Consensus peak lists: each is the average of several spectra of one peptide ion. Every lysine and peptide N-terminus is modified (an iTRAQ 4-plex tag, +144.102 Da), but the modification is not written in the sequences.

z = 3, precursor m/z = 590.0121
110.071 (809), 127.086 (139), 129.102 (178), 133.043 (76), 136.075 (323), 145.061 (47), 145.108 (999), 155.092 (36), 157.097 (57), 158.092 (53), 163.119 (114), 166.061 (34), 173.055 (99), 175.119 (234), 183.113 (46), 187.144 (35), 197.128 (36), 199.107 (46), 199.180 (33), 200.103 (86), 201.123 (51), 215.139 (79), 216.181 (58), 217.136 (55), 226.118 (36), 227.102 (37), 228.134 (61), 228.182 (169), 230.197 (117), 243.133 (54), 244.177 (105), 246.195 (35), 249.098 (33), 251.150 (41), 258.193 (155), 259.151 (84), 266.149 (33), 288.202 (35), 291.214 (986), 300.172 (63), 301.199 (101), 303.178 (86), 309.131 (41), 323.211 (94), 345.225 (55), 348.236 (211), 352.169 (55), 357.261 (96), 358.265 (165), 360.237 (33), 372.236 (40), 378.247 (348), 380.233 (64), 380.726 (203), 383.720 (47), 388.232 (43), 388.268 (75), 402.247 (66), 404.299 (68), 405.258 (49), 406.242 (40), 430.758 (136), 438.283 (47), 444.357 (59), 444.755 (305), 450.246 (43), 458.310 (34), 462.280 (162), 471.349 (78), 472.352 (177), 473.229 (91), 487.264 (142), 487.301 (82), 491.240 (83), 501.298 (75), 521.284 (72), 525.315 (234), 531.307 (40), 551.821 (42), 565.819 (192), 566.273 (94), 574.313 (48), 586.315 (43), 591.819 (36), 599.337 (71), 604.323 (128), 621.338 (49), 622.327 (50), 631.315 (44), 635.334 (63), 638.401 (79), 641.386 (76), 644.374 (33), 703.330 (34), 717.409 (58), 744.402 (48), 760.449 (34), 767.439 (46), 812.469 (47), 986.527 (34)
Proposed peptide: INDKEIEIFSK
Assignment confidence: secure, 99%
Molecular formula: C72[13C]9H134N17[15N]3O23
Theoretical neutral mass: 1767.0144 Da
Backbone bonds with an ion: 10 of 10
Fragment ions: whole tag (145.11), y(1) (291.21), y(2) (378.25), b(5)^2+ (444.76), y(3) (525.32), b(7)^2+ (565.82), b(1) (258.19), b(3) (487.26), a(1) (230.20), y(4) (638.40), y(8)^2+ (641.39), b(6)^2+ (501.30), b(4)^2+ (380.23), y(5) (767.44), int. NDKE (631.32), b(2) (372.24), int. KEIE (644.37), y(2)-H2O (360.24)

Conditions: Species: Plasmodium falciparum. These are HCD spectra.